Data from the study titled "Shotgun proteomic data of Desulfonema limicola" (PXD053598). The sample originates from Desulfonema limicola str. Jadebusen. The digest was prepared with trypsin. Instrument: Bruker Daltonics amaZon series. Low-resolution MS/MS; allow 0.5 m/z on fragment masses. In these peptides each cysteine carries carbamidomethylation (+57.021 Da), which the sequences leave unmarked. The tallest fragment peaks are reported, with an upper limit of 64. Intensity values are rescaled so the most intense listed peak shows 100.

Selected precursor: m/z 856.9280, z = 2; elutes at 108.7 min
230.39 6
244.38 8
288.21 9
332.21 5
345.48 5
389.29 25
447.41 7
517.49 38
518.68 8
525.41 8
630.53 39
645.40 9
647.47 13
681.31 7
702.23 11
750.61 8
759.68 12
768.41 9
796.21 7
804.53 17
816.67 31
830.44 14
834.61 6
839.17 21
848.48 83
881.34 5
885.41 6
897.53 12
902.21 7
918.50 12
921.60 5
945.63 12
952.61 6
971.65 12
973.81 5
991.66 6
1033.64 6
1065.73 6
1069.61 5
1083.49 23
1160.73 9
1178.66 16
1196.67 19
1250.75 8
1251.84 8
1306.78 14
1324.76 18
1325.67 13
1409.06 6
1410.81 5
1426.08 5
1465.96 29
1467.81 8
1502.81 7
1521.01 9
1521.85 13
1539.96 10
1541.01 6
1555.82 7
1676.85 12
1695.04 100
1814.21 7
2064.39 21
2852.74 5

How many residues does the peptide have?
15 residues long.

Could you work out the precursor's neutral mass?
The value is 1711.841 Da, the product of (m/z − 1.00728) and 2.

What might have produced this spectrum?
FTTLSMSEGEIQTIR [near certain, 99%]

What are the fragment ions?
  288.21 y2
  389.29 y3
  517.49 y4
  630.53 y5
  759.68 y6
  816.67 y7
  945.63 y8
  1250.75 y11
  681.31 b6
  768.41 b7
  897.53 b8
  1083.49 b10
  1196.67 b11
  1324.76 b12
  332.21 b3-18
  750.61 b7-18
  1065.73 b10-18
  1178.66 b11-18
  1306.78 b12-18
  1521.85 b14-17
  518.68 y4 13C
  1325.67 b12 13C

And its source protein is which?
Immunoglobulin-like fold-containing (dnl_07820, A0A975B4D1), residues 43 to 57.

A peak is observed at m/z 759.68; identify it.
The ion at m/z 759.68 is y6, corresponding to the last 6 residues (EIQTIR), charge 1+.